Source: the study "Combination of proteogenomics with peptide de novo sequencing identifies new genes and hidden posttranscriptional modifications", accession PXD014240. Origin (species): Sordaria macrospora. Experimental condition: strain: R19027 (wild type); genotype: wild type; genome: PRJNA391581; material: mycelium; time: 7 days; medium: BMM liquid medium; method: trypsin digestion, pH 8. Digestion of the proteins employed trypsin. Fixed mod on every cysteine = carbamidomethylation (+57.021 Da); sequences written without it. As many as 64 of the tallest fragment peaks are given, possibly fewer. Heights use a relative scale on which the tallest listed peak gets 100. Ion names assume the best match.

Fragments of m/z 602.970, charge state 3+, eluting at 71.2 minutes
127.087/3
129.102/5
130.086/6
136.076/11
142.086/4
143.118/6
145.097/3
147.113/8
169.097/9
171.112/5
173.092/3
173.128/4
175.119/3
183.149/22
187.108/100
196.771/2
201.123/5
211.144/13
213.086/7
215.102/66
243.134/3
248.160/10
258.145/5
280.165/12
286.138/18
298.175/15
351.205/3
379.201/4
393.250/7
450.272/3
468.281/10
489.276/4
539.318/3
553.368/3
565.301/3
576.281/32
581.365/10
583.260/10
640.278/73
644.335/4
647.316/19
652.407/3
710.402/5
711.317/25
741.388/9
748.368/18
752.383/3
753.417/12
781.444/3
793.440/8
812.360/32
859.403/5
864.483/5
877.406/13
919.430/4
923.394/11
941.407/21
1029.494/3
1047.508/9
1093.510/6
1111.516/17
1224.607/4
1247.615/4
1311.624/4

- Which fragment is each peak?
  147.113: y1 +K
248.160: y2 +T
379.201: y3 +M
583.260: y5 +GM[+15.9949]
640.278: y6 +G
711.317: y7 +A
812.360: y8 +T
941.407: y9 +E
1111.516: y11 +GI
1224.607: y12 +L
1311.624: y13 +S
215.102: b2 +DV
286.138: b3 +A
753.417: b8
129.102: y1-H2O
130.086: y1-NH3
576.281: y6-CH4SO
748.368: y8-CH4SO
877.406: y9-CH4SO
923.394: y9-H2O
1047.508: y11-CH4SO
1093.510: y11-H2O
647.316: y13-H2O++
752.383: y15-H2O++
565.301: b6-H2O
187.108: a2
258.145: a3
143.118: internal VA-CO
145.097: internal TA-CO
169.097: internal AP
171.112: internal VA
173.092: internal TA
173.128: internal LS-CO
183.149: internal PL-CO
201.123: internal LS
211.144: internal PL
243.134: internal IE
280.165: internal PLS-H2O
298.175: internal PLS
468.281: internal PLSLG
581.365: internal PLSLGI

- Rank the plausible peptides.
    DVAPLSLGIETAGGM[+15.9949]MTK, probability 0.95

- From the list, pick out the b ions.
  b2, b3 and b8.

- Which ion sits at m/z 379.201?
  Peak m/z 379.201 -> y3: the last 3 residues (MTK), charge 1+.